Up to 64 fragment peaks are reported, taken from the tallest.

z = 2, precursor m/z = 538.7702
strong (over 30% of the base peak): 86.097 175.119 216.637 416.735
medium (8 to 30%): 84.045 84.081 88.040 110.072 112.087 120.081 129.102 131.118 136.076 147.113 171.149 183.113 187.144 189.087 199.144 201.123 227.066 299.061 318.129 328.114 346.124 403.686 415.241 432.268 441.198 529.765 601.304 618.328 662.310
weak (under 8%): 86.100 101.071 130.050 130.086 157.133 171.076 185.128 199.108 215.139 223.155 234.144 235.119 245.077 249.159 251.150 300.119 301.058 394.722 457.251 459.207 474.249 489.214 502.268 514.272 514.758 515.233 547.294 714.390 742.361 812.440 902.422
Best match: [Acetyl]-SDTIADTRR (confidence 0.99)
Precursor error: +0.0 ppm
Bond coverage: 7 of 8
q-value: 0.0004
Protein match: Sorting nexin 3 (SNX3, A0A671V4H4)
Measured neutral mass: 1075.526 Da
Order taken from the database: T7-R8
Identified fragments:
imm. L/I 86.10
imm. D 88.04
imm. R-NH3 112.09
b1 130.05
int. IA-CO 157.13
y1 175.12
int. IA 185.13
int. TI-CO 187.14
int. TI 215.14
b2-H2O 227.07
b2 245.08
a3 318.13
b3-H2O 328.11
b3 346.12
y3-NH3 415.24
y7++ 416.74
y3 432.27
b4-H2O 441.20
b4 459.21
y8++ 474.25
prec-H2O++ 529.77
y4 547.29
y5-NH3 601.30
y5 618.33
y6-NH3 714.39
b8 902.42

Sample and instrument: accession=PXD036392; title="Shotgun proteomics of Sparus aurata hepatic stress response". Sampled organism(s): Sparus aurata. Sample conditions: material: liver; trial: overcrowding; time: 54 days. Proteins were digested with trypsin. Data were collected on Q Exactive.